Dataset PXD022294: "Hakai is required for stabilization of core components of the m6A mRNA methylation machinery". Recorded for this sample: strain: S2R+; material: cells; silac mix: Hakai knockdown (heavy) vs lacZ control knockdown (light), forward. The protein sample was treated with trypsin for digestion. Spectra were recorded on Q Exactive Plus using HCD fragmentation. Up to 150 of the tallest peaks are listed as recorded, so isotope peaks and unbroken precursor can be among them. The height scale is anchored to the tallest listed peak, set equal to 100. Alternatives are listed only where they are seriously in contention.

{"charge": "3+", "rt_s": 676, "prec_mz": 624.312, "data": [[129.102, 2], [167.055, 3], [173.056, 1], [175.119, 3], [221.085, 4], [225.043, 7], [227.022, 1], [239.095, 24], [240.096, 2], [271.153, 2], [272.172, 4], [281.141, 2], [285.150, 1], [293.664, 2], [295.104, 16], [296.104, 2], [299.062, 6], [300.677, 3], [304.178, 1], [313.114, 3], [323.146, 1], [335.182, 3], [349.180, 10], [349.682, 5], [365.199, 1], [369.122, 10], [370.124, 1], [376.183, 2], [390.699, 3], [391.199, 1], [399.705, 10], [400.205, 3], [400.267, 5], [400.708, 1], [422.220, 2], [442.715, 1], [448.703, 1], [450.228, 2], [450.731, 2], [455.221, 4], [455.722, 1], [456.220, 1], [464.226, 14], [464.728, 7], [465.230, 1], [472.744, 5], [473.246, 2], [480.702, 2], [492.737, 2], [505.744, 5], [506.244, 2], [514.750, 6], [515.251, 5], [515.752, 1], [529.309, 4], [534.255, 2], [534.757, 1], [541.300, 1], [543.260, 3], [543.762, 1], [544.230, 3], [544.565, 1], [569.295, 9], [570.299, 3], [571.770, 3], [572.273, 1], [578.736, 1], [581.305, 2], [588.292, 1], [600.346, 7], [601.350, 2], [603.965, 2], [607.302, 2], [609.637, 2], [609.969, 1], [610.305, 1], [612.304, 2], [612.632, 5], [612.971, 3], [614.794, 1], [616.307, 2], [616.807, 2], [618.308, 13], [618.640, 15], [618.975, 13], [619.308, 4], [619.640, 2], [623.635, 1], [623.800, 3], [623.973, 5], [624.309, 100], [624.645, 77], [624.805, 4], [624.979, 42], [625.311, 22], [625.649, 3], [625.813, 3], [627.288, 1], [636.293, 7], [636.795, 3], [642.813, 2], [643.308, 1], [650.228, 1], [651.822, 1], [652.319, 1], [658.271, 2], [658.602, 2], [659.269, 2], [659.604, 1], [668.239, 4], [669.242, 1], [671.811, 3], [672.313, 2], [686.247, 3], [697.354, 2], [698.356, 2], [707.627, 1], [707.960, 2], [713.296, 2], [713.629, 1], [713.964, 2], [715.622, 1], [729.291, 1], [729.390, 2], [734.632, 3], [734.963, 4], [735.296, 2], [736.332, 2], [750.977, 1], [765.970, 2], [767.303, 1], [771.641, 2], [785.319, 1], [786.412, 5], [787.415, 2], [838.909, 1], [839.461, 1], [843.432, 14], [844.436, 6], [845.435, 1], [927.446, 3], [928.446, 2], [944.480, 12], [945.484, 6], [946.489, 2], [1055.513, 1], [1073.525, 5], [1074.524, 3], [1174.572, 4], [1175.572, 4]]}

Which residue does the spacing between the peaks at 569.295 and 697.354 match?
That is a gap of 128.059, so it matches glutamine (Q) (residue mass 128.059).

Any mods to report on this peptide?
No modifications to list.

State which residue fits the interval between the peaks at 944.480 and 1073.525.
The gap equals 129.045 and corresponds to glutamate (E), which has a residue mass of 129.043.

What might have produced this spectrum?
FRQHQTETGGEAEKPR
How sure: 0.99
Other possibilities: none

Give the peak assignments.
y1	175.119
y2	272.172
b4^2	285.150
y5^2	300.677
b2	304.178
b5^2	349.180
b5^2 iso1	349.682
y6^2	365.199
b6-H2O^2	390.699
b6-H2O^2 iso1	391.199
b6^2	399.705
b6^2 iso1	400.205
y3	400.267
b6^2 iso2	400.708
y8^2	422.220
b7-H2O^2	455.221
b7-H2O^2 iso1	455.722
b7-H2O^2 iso2	456.220
b7^2	464.226
b7^2 iso1	464.728
b7^2 iso2	465.230
y9^2	472.744
y9^2 iso1	473.246
b8-H2O^2	505.744
b8-H2O^2 iso1	506.244
b8^2	514.750
b8^2 iso1	515.251
b8^2 iso2	515.752
y4	529.309
b9-H2O^2	534.255
b9-H2O^2 iso1	534.757
a4	541.300
b9^2	543.260
b9^2 iso1	543.762
b4	569.295
b4 iso1	570.299
b10^2	571.770
b10^2 iso1	572.273
y5	600.346
y5 iso1	601.350
precursor-H2O^3	618.308
precursor-H2O^3 iso1	618.640
precursor-H2O^3 iso2	618.975
precursor-H2O^3 iso3	619.308
precursor^3	624.309
precursor^3 iso1	624.645
precursor^3 iso2	624.979
precursor^3 iso3	625.311
b11-H2O^2	627.288
b11^2	636.293
b11^2 iso1	636.795
y12-H2O^2	642.813
y12^2	651.822
y12^2 iso1	652.319
b12^2	671.811
b12^2 iso1	672.313
b5	697.354
b5 iso1	698.356
y6	729.390
b13^2	736.332
y7	786.412
y7 iso1	787.415
y8	843.432
y8 iso1	844.436
y8 iso2	845.435
b7	927.446
b7 iso1	928.446
y9	944.480
y9 iso1	945.484
y9 iso2	946.489
y10-H2O	1055.513
y10	1073.525
y10 iso1	1074.524
y11	1174.572
y11 iso1	1175.572

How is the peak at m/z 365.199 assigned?
At m/z 365.199: y6^2, corresponding to the last 6 residues (EAEKPR), charge 2+.

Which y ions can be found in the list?
y1, y2, y3, y4, y5, y6, y7, y8, y9, y10, y11 and y12.

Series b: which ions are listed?
b2, b4, b5, b6, b7, b8, b9, b10, b11, b12 and b13.